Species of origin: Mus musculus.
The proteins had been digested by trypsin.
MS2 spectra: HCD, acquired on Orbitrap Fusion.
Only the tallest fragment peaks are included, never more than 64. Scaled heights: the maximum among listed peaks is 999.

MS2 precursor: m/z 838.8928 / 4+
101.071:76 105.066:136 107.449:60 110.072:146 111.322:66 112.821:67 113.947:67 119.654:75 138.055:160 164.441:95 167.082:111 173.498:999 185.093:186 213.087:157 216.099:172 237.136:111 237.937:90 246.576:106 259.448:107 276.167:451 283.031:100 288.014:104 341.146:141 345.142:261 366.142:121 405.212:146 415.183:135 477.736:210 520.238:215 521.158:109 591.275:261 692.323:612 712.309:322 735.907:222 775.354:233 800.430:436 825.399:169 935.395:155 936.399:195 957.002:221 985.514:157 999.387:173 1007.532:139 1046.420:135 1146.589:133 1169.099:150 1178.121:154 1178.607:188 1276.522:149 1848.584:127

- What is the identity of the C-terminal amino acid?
  Residue: arginine (R).

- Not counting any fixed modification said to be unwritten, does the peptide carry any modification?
  Reportable modification: yes; a TMTpro tag on K10, carbamidomethylation on C19 and oxidation on M20.

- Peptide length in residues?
  A total of 26 residues.

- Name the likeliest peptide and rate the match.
  1. SQEMVHLVNK(tmtpro)EPSETPDQC(cam)M(ox)TADETR 98%

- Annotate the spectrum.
  - y2, 276.167
- y3, 405.212
- y4, 520.238
- y5, 591.275
- y6, 692.323
- y8, 999.387
- b2, 216.099
- b3, 345.142
- b6, 712.309
- b7, 825.399
- b10^2, 735.907
- b11^2, 800.430
- b14^2, 957.002
- y8-CH4SO, 935.395
- int PS-H2O, 167.082
- int PS, 185.093
- int PD, 213.087
- int VH, 237.136
- int PDQ, 341.146
- int PSET, 415.183
- imm Q, 101.071
- imm H, 110.072